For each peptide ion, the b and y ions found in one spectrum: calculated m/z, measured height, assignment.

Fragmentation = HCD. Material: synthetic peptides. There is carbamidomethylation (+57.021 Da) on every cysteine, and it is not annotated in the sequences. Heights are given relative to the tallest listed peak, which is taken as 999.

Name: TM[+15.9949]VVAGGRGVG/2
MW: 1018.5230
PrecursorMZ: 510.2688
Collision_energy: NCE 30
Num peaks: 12
249.090 979 b2
348.159 609 b3
423.219 10 b9++
445.252 50 y5
447.227 120 b4
459.745 30 y10++
472.753 20 b10++
502.273 420 y6
518.264 30 b5
573.310 929 y7
672.379 889 y8
771.447 999 y9

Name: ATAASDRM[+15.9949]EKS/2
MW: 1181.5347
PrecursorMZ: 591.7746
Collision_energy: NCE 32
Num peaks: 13
173.092 999 b2
234.145 333 y2
244.129 262 b3
315.166 214 b4
470.214 309 y8++
505.732 975 y9++
539.253 214 b10++
556.256 523 y10++
666.324 309 y5
868.383 928 y7
939.420 951 y8
949.404 476 b9
1010.457 738 y9

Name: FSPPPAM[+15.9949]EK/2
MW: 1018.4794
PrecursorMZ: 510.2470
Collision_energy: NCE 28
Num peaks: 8
235.108 50 b2
296.144 10 y5++
344.670 90 y6++
393.197 999 y7++
436.713 20 y8++
591.281 50 y5
688.333 110 y6
785.386 130 y7